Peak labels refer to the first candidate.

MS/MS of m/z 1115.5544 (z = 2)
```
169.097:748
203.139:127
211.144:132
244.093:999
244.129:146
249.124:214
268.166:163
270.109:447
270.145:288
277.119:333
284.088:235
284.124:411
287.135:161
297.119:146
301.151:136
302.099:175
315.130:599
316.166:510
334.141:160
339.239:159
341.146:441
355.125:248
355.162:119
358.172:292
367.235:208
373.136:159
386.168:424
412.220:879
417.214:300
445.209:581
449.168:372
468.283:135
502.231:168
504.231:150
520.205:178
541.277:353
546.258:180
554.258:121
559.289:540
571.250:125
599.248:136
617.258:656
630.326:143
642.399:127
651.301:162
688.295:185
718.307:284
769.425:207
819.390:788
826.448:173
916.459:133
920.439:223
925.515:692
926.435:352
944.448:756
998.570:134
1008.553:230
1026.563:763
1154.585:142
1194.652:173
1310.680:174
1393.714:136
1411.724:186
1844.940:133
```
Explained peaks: 203.14: y2+; 504.23: y5+; 651.30: y6+; 819.39: y8+; 920.44: y9+; 1844.94: y18+; 244.09: b3+; 315.13: b4+; 386.17: b5+; 554.26: b7+; 944.45: b10+; 1154.59: b12+; 1310.68: b14+; 1411.72: b15+; 297.12: b4-H2O+; 926.44: b10-H2O+; 1393.71: b15-H2O+; 287.14: a4+; 358.17: a5+; 916.46: a10+; 268.17: PLG internal; 270.15: TPA internal; 284.09: EGD-H2O internal; 284.12: PAD internal; 302.10: EGD internal; 316.17: PAF internal; 334.14: FEG internal; 355.16: DAAP internal; 367.24: PLGV internal; 373.14: EGDA internal; 412.22: PADK internal; 417.21: TPAF internal; 445.21: PAFE internal; 449.17: FEGD internal; 468.28: PLGVT internal; 502.23: PAFEG internal; 559.29: PADKF internal; 617.26: PAFEGD internal
Assignment: AGDAAPADKFPLGVTPAFEGDAL
Probability: 99%
Molecular formula: C101H152N24O33 | Theoretical neutral mass: 2229.0954 Da | Error: -0.5 ppm | Share of listed intensity explained: 63% | Cleavages seen: 11 of 22 | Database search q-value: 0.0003 | Protein's organism: Caenorhabditis elegans | Observed mass: 2229.094 Da | Stretches of unproven order: A1-D3, P6-A7, D8-F10, P11-L12, G13-V14, P16-A17, E19-D21, A22-L23

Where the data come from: In terms of species, the sample is from Caenorhabditis elegans. The sample: strain: syp-4::ha(ie29); gfp::cosa-1(meIs8); genotype: HA-tagged SYP-4, GFP-tagged COSA-1; material: meiotic nuclei from germline; time: young adult (48 hours after L1); medium: peptone-enriched nematode growth medium with E. coli OP50; treatment: bait: anti-HA antibody (SYP-4::HA); extract: anti-HA immunoprecipitation, in-gel digestion. Digestion protease: chymotrypsin.